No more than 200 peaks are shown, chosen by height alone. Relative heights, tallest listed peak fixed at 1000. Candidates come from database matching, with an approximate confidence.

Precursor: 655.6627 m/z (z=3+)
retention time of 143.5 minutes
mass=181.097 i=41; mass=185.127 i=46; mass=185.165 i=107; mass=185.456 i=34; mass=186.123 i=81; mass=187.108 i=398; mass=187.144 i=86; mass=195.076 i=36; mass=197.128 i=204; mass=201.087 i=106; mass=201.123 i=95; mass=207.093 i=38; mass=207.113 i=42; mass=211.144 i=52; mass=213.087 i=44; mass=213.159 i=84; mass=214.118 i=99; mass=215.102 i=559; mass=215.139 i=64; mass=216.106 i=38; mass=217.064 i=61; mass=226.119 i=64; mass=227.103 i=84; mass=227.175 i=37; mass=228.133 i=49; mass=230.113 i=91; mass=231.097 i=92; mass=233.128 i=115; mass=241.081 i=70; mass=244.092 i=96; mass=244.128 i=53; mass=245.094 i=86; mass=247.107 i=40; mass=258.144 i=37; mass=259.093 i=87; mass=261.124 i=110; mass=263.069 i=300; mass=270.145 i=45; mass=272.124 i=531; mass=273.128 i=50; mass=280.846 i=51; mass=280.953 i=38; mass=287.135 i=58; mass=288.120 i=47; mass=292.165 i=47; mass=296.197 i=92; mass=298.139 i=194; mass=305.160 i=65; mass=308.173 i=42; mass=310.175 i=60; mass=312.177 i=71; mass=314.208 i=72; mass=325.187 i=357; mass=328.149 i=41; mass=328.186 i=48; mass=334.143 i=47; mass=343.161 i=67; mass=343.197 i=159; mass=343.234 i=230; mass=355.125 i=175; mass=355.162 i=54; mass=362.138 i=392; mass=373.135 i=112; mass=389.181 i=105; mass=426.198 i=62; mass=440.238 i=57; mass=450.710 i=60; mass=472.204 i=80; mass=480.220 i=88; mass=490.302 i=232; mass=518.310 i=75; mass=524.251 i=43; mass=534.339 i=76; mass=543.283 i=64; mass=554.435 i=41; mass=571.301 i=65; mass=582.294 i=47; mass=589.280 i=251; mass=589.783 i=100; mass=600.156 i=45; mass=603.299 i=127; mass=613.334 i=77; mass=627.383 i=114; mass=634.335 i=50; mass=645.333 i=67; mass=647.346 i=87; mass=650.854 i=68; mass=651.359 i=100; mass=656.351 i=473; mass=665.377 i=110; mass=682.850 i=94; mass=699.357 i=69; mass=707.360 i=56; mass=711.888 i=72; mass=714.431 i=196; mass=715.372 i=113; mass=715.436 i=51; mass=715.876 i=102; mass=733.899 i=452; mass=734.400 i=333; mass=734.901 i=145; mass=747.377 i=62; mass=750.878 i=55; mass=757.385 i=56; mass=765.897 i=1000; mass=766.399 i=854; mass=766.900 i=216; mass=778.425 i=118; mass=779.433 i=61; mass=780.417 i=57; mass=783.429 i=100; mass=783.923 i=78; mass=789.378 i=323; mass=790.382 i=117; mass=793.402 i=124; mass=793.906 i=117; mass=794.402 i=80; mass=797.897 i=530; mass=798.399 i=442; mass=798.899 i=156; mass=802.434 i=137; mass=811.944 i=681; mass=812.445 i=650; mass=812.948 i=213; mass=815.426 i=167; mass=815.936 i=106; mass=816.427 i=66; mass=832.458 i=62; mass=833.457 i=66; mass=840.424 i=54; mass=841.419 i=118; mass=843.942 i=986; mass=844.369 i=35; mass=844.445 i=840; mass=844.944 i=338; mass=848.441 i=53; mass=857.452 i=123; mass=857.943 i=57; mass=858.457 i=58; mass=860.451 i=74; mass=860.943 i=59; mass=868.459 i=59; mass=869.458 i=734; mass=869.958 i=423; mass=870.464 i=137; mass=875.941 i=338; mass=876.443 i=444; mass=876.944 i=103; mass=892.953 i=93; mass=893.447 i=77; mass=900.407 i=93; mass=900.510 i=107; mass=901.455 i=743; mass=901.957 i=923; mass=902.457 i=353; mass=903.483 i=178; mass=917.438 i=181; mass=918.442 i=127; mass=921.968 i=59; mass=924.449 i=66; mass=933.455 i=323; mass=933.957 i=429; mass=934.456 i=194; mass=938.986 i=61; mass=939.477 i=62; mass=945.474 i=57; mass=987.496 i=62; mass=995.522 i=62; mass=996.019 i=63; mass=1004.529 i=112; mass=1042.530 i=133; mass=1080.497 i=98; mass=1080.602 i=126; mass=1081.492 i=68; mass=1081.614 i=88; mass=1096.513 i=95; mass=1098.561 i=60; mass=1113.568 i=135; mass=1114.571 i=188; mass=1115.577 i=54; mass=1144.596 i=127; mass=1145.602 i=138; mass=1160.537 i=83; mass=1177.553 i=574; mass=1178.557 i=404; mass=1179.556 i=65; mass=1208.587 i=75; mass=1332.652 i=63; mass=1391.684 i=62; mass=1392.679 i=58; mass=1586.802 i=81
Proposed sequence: M[Oxidation]DVIVTLPYQWYQHR
Confidence in the match: good, 90%
Other candidates: none found
Modified residues: oxidation on M1
Elemental formula: C91H133N23O24S
Monoisotopic mass: 1963.9615 Da
Precursor error: +2.4 ppm
Matched intensity: 13%
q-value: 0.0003
Organism: Chlorobaculum tepidum
Order not fixed by the main ion series: M1-D2, I4-V5, T6-L7, H14-R15
Labelled peaks: y8 at 1177.55, y8 isotope at 1178.56, b3 at 362.14, y5 at 789.38, b2 at 263.07, y8 2+ at 589.28, b3-CH4SO at 298.14, y6 at 917.44, y4 at 603.30, y6 isotope at 918.44, y5 isotope at 790.38, y8 2+ isotope at 589.78, y7 at 1080.50, y6-NH3 at 900.41, y8-NH3 at 1160.54, y12-NH3 at 1586.80, y2 at 312.18, y7 isotope at 1081.49, y8 2nd isotope at 1179.56, y10 at 1391.68, y6-NH3 2+ at 450.71, y10 isotope at 1392.68, y3 at 440.24, a3 at 334.14
Probable co-eluting peptide: VDGVTERPM[Oxidation]WPM[Oxidation]IVFR/3 at m/z 655.66, with b2 at 215.10, b3 at 272.12, y4 at 534.34, b7 at 757.39, y6 at 778.43, y9 at 1208.59

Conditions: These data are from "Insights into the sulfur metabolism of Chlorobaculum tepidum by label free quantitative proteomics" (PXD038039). The sample comes from Chlorobaculum tepidum TLS. Experimental condition: material: whole cell lysate; time: 40 hours post incubation. Digestion was done with trypsin. The technique used to fragment the peptides was HCD.